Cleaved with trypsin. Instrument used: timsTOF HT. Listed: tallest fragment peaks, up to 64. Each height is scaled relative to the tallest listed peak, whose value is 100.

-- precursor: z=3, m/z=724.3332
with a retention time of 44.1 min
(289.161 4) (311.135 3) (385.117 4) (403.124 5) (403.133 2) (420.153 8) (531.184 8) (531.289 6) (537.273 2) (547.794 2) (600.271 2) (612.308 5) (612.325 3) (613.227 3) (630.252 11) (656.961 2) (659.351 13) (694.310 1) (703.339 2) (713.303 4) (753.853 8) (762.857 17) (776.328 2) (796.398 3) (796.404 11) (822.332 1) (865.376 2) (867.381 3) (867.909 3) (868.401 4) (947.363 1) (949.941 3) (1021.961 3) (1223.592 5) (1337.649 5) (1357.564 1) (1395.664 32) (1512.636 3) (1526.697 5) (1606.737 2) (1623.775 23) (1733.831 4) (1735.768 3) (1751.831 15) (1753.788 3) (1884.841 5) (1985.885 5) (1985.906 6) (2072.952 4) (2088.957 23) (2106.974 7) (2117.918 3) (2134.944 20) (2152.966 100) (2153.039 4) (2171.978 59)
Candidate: QGSM(ox)QVEGDEANLHQLENR (prob. 99%)
Chemical formula: C86H139N29O35S
Monoisotopic mass: 2169.9709 Da
Error: +3.2 ppm
Explained intensity: 43%
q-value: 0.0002
Neutral mass: 2169.978 Da
Marked peaks:
289.161  y2
403.124  b4-NH3
420.153  b4
531.184  b5-NH3
531.289  y4
547.794  y9 2+
612.308  y10 2+
630.252  b6-NH3
659.351  y5
753.853  y13-H2O 2+
762.857  y13 2+
776.328  b7
796.404  y6
867.909  y15-NH3 2+
868.401  b16-H2O 2+
949.941  y16 2+
1021.961  y18 2+
1223.592  y10
1357.564  b13-H2O
1395.664  y12
1512.636  b14
1606.737  y14-NH3
1623.775  y14
1733.831  y15-H2O
1735.768  b16-H2O
1751.831  y15
1753.788  b16
1985.906  y17